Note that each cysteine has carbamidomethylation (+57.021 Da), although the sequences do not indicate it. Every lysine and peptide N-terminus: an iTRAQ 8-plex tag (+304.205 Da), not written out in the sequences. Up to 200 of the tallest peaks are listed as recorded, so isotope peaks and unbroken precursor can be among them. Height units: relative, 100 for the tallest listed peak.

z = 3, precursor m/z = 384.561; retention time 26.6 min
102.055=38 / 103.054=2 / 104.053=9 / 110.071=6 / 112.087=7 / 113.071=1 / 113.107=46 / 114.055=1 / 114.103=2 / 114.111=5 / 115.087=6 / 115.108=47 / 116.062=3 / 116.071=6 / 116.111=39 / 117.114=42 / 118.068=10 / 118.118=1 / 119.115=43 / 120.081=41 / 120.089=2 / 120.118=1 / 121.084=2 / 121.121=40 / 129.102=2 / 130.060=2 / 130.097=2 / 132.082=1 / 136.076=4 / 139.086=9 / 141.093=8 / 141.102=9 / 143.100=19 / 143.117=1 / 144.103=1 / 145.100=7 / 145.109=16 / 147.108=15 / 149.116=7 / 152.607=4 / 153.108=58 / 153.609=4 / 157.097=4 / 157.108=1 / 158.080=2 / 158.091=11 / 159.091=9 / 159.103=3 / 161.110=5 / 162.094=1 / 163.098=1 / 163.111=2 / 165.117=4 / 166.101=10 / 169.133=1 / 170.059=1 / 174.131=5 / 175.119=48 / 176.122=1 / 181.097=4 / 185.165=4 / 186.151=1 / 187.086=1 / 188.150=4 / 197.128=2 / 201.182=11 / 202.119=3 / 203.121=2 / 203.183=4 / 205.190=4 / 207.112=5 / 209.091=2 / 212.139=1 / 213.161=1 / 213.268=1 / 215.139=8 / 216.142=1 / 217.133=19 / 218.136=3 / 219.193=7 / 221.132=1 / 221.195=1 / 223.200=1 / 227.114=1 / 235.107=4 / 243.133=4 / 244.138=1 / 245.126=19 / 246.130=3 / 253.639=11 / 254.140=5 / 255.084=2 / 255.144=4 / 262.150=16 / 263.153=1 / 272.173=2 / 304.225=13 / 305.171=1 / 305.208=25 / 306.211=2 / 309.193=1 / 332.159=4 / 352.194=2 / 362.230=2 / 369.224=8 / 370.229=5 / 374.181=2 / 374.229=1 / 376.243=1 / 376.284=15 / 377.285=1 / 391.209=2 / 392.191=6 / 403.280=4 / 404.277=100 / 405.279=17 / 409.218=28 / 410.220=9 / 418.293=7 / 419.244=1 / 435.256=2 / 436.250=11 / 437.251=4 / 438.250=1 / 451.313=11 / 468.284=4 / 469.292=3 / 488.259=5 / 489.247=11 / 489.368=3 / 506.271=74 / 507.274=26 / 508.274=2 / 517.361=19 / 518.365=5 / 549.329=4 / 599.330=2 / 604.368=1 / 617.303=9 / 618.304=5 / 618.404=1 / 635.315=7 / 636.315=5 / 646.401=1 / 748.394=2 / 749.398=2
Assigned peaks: y(1) +R (175.119) | y(2) +S (262.150) | y(3) +F (409.218) | y(4) +P (506.271) | y(4)^2+ (253.639) | y(5) +E (635.315) | y(6) +I (748.394) | b(1) +V (404.277) | b(2) +I (517.361) | b(3) +E (646.401) | y(1)-18 (157.108) | y(1)-17 (158.091) | y(2)-18 (244.138) | y(2)-17 (245.126) | y(3)-18 (391.209) | y(3)-17 (392.191) | y(4)-18 (488.259) | y(4)-17 (489.247) | y(5)-18 (617.303) | a(1) (376.284) | a(2) (489.368) | a(3) (618.404) | int FS-28 (207.112) | int IE-28 (215.139) | int FS (235.107) | int IE (243.133) | int PFS (332.159) | Imm-E (102.055) | Imm-R-17 (112.087) | reporter ion (113.107) | reporter ion (114.103) | reporter ion (114.111) | reporter ion (115.108) | reporter ion (116.111) | reporter ion (117.114) | reporter ion (118.118) | reporter ion (119.115) | reporter ion (120.118) | reporter ion (121.121) | y(1) M+1 (176.122) | int IE-28 M+1 (216.142) | y(2)-17 M+1 (246.130) | y(4)^2+ M+1 (254.140) | y(2) M+1 (263.153) | a(1) M+1 (377.285) | b(1) M+1 (405.279) | y(3) M+1 (410.220) | y(4) M+1 (507.274) | y(4) M+2 (508.274) | b(2) M+1 (518.365) | y(5)-18 M+1 (618.304) | y(5) M+1 (636.315)
Best candidate: VIEPFSR
Conf.: 0.99
Other candidates: none
PTMs: only the fixed ones
Chemical formula: C46[13C]7H86N13[15N]O14
Monoisotopic mass: 1150.6653 Da
Share of listed intensity explained: 61%

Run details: The protease used was trypsin. Acquired on Q Exactive.